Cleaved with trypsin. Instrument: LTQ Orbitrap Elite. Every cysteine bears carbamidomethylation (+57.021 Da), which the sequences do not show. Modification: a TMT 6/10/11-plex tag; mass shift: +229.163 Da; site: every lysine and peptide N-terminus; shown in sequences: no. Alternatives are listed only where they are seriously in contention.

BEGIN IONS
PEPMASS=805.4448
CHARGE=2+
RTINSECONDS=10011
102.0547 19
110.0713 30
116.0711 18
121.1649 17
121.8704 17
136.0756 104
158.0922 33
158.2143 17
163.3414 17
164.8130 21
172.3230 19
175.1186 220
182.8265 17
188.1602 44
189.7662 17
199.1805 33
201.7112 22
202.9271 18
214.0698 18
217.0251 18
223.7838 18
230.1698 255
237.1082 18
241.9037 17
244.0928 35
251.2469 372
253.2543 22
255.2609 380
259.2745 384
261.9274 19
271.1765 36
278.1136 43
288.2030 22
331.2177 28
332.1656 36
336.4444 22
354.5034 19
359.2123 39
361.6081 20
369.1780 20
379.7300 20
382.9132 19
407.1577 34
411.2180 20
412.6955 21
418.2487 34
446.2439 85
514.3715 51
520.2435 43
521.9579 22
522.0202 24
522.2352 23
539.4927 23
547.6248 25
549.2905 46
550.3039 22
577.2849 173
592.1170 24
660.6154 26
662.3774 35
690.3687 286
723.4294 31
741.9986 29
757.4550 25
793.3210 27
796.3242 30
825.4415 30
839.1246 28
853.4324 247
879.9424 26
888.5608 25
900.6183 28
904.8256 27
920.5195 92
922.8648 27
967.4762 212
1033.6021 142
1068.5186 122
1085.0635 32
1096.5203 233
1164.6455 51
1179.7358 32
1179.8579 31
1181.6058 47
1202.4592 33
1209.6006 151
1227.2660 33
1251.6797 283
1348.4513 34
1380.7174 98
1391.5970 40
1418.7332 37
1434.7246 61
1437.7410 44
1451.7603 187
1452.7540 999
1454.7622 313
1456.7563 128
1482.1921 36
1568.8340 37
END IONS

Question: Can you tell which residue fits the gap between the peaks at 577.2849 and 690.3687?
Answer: The peaks are 113.0838 apart, matching leucine or isoleucine (L/I) with residue mass 113.0841.

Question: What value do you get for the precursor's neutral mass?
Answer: The value is 1608.875 Da, the product of (m/z − 1.00728) and 2.

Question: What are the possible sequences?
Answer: ESMLYNELLLR
Assignment confidence: confident, 99%

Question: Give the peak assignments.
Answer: E immonium (102.0547) | Y immonium (136.0756) | y1-NH3 (158.0922) | y1 (175.1186) | intact tag (230.1698) | y2-NH3 (271.1765) | y2 (288.2030) | a1 (331.2177) | internal SML (332.1656) | b1 (359.2123) | internal YNE (407.1577) | a2 (418.2487) | b2 (446.2439) | y4 (514.3715) | internal LYNE (520.2435) | internal MLYN (522.2352) | a3 (549.2905) | b3 (577.2849) | a4 (662.3774) | b4 (690.3687) | y6 (757.4550) | a5 (825.4415) | b5 (853.4324) | y7 (920.5195) | b6 (967.4762) | y8 (1033.6021) | a7 (1068.5186) | b7 (1096.5203) | y9 (1164.6455) | a8 (1181.6058) | b8 (1209.6006) | y10 (1251.6797) | b10-NH3 (1418.7332)